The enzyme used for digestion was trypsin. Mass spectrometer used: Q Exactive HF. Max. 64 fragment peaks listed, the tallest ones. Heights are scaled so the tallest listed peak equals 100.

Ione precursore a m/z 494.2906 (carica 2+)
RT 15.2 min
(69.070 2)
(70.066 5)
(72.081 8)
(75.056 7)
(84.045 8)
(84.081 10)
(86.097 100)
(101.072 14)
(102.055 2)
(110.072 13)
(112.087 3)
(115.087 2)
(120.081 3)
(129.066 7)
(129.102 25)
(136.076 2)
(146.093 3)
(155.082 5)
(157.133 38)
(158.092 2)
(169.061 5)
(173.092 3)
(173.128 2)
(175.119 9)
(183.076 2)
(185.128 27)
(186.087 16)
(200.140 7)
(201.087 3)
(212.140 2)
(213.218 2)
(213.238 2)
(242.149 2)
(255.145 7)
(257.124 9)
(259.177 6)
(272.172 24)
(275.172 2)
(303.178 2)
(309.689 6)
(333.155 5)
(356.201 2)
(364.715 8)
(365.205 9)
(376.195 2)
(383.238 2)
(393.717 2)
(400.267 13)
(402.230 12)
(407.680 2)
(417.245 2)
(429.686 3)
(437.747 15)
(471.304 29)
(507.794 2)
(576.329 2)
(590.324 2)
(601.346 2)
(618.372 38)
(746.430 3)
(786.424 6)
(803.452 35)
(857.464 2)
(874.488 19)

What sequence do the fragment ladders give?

Precursor: m/z 494.2906; charge: 2+; neutral mass: 986.567 Da.

y fragments, read from the C-terminus, starting with one water and one proton (19.018):
y1 175.119: +156.101 = R
y2 272.172: +97.053 = P
y3 400.267: +128.095 = K
y4 471.304: +71.037 = A
y5 618.372: +147.068 = F
y6 746.430: +128.058 = Q
y7 803.452: +57.022 = G
y8 874.488: +71.036 = A
Taking the last y ion from MH+ leaves 113.09 = L/I

Series: b; read from: N-terminus; start: a proton (1.007):
b2 185.128: +184.121 = possibly A + L/I (order not shown)
b3 242.149: +57.021 = G

Result: IAGQFAKPR, 986.566 Da (calculated). The mass differences alone cannot distinguish L from I.

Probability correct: 99%
Ions assigned: 70.07 = P immonium | 84.05 = Q-NH3 immonium | 84.08 = K-NH3 immonium | 86.10 = L/I immonium | 101.07 = Q immonium | 112.09 = R-NH3 immonium | 120.08 = F immonium | 129.07 = int AG | 157.13 = a2 | 158.09 = y1-NH3 | 175.12 = y1 | 185.13 = b2 | 186.09 = int GQ | 200.14 = int AK | 242.15 = b3 | 255.15 = y2-NH3 | 257.12 = int AGQ | 272.17 = y2 | 309.69 = y5++ | 333.16 = int GQF | 365.21 = y6-NH3++ | 383.24 = y3-NH3 | 393.72 = y7-NH3++ | 400.27 = y3 | 402.23 = y7++ | 437.75 = y8++ | 471.30 = y4 | 601.35 = y5-NH3 | 618.37 = y5 | 746.43 = y6 | 786.42 = y7-NH3 | 803.45 = y7 | 857.46 = y8-NH3 | 874.49 = y8